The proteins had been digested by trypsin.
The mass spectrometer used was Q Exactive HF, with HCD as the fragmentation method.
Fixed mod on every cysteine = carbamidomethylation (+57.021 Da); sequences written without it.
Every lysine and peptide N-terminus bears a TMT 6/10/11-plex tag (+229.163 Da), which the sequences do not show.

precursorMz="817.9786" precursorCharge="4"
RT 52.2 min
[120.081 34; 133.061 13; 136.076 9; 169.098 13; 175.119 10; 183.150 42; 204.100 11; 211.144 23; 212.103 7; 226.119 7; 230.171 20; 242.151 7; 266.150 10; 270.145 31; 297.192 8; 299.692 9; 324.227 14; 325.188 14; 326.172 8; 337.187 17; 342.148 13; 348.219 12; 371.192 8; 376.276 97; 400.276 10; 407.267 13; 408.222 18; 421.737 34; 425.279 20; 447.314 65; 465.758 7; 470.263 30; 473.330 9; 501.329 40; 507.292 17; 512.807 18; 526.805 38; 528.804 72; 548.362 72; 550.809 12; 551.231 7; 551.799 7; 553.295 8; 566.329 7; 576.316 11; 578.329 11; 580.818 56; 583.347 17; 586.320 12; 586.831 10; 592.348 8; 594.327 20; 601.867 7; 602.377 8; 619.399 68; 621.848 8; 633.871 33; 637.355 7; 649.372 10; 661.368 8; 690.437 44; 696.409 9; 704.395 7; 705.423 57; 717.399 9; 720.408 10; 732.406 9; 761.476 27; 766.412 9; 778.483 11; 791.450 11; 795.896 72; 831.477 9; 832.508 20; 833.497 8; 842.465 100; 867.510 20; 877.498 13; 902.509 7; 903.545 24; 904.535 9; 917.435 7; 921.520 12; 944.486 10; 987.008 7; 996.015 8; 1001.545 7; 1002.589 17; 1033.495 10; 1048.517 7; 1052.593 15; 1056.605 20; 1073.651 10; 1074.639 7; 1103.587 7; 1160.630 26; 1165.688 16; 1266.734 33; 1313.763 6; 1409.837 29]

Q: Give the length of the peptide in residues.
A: Residues: 31.

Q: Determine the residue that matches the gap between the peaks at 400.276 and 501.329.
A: The peaks are 101.053 apart, matching threonine (T) with residue mass 101.048.

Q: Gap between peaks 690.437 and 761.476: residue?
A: The spacing of 71.039 matches alanine (A), whose residue mass is 71.037.

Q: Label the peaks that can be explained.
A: {"y(1)": 376.28, "y(2)": 447.31, "y(3)": 548.36, "y(4)": 619.40, "y(5)": 690.44, "y(6)": 761.48, "y(7)": 832.51, "y(8)": 903.55, "y(10)": 1073.65, "y(14)": 1409.84, "y(14)^2": 705.42, "y(18)^2": 867.51, "b(2)": 400.28, "b(3)": 501.33, "b(6)": 842.47, "b(8)": 1052.59, "b(9)": 1165.69, "b(10)": 1266.73, "y(4)-NH3": 602.38, "y(14)-H2O^2": 696.41, "a(3)": 473.33, "PA internal": 169.10, "PL-CO internal": 183.15, "PL internal": 211.14, "PGG internal": 212.10, "AAV internal": 242.15, "PPA internal": 266.15, "TPA internal": 270.15, "PLL internal": 324.23, "PGGL internal": 325.19, "PPAA internal": 337.19, "PPM[+15.9949] internal": 342.15, "TPAT internal": 371.19, "PPAAA internal": 408.22, "PLLT internal": 425.28, "PPAAAV internal": 507.29, "whole tag": 230.17}

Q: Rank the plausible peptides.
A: AVTPPM[+15.9949]PLLTPATPGGLPPAAAVAAAAATAK (0.99)

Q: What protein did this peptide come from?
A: Poly(U)-binding-splicing factor PUF60 (Puf60, Q9WV25), residues 307 to 337.

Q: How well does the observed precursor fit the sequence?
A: Calculation gives m/z 817.9740, hence an error of +5.6 ppm.

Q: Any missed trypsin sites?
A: Missed sites: 0.

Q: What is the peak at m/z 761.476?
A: The identity of the m/z 761.476 peak is y(6): the last 6 residues (AAATAK), charge 1+.